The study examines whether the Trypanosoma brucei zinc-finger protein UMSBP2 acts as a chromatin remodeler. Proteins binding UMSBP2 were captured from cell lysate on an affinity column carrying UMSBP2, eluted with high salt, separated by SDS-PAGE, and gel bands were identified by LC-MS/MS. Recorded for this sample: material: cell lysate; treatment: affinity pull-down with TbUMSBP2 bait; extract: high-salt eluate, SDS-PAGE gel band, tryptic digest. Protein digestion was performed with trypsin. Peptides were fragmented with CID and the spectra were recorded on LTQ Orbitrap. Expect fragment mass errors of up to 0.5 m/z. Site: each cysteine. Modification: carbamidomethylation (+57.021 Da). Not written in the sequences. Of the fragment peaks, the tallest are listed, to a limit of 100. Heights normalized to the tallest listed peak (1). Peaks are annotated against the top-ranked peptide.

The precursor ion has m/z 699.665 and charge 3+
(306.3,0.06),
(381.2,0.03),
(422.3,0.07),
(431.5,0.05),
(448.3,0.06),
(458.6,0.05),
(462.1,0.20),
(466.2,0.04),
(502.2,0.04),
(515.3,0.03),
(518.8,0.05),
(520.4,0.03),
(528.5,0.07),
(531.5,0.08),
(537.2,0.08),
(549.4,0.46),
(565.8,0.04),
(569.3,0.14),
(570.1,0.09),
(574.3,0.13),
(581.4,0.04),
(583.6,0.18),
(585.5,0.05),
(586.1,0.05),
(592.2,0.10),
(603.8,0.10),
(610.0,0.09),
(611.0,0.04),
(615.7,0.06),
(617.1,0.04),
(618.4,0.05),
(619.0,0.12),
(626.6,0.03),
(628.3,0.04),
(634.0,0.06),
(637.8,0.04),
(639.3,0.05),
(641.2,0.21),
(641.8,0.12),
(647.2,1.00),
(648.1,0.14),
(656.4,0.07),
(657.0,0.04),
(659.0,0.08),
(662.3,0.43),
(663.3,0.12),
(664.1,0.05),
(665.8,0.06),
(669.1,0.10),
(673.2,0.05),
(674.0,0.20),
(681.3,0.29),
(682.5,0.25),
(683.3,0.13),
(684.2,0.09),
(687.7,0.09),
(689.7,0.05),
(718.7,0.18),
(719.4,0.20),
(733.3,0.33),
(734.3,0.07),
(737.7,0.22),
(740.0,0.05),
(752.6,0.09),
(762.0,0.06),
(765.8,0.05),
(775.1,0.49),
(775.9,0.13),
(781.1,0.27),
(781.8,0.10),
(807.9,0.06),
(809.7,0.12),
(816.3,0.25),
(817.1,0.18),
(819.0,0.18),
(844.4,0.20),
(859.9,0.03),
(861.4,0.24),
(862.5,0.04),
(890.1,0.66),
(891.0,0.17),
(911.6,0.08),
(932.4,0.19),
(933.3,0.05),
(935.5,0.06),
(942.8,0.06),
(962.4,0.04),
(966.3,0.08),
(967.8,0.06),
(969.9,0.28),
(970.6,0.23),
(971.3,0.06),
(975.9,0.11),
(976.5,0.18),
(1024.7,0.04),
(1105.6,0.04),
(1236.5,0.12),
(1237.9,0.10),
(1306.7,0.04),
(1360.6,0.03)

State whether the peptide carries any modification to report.
No, none to report.

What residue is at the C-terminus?
Lysine (K)

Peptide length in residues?
It contains 19 residues.

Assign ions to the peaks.
462.1 [y4], 549.4 [y5], 662.3 [y6], 733.3 [y7], 861.4 [y8], 932.4 [y9], 1360.6 [y12], 681.3 [y12^2], 737.7 [y13^2], 781.1 [y14^2], 816.3 [y15^2], 890.1 [y16^2], 969.9 [y17^2], 647.2 [y17^3], 466.2 [b4], 537.2 [b5], 583.6 [b10^2], 1236.5 [b11], 619.0 [b11^2], 718.7 [b13^2], 775.1 [b14^2], 911.6 [b17^2], 975.9 [b18^2], 844.4 [y8-NH3], 574.3 [b10-H2O^2], 610.0 [b11-H2O^2], 674.0 [b12-H2O^2], 663.3 [y6+i], 734.3 [y7+i], 862.5 [y8+i], 933.3 [y9+i]

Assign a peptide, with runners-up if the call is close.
{"SACFASLHQYAQALSDAEK": "99%"}